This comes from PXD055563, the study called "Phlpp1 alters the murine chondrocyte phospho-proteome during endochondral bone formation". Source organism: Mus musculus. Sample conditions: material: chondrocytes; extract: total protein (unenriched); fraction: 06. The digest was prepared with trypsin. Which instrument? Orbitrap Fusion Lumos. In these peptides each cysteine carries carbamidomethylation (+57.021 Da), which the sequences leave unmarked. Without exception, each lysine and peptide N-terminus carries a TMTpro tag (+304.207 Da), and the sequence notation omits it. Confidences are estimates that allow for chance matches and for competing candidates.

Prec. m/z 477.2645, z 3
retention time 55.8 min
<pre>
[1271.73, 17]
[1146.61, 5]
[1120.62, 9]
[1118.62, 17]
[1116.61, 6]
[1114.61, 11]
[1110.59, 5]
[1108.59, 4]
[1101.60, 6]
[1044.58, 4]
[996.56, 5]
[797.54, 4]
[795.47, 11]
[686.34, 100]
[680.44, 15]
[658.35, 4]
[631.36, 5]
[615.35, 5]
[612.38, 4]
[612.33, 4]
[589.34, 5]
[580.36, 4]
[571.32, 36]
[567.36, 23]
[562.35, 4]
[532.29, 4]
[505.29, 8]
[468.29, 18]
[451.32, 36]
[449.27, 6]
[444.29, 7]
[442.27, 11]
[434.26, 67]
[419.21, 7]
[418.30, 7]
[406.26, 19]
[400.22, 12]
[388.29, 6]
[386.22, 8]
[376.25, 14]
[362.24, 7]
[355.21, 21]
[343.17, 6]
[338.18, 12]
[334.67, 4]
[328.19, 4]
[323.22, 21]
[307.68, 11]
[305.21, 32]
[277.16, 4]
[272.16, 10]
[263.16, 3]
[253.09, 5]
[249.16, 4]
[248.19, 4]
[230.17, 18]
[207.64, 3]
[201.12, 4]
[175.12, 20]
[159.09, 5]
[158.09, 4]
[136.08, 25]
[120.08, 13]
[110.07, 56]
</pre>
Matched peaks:
- y1, 175.12
- y3, 419.21
- y4, 532.29
- y5, 631.36
- b1, 434.26
- b2, 571.32
- b3, 686.34
- b4^2, 400.22
- y1-NH3, 158.09
- y3-CH4SO, 355.21
- y4-CH4SO, 468.29
- y5-CH4SO, 567.36
- y6-CH4SO, 680.44
- y7-CH4SO, 795.47
- b2-H2O^2, 277.16
- b3-H2O^2, 334.67
- a1, 406.26
- a3, 658.35
- internal-HD, 253.09
- internal-DLV, 328.19
- immonium H, 110.07
- whole tag, 305.21
Assignment: EHDLVLPM[+15.9949]R
Conf.: 99%
Elemental formula: C56[13C]7H105N15[15N]2O18S | Mass error: -0.2 ppm | Bond coverage: 7 of 8 | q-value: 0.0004 | Protein: Fatty acid synthase (Fasn, P19096) | Residues whose order the peaks leave open: P7-M8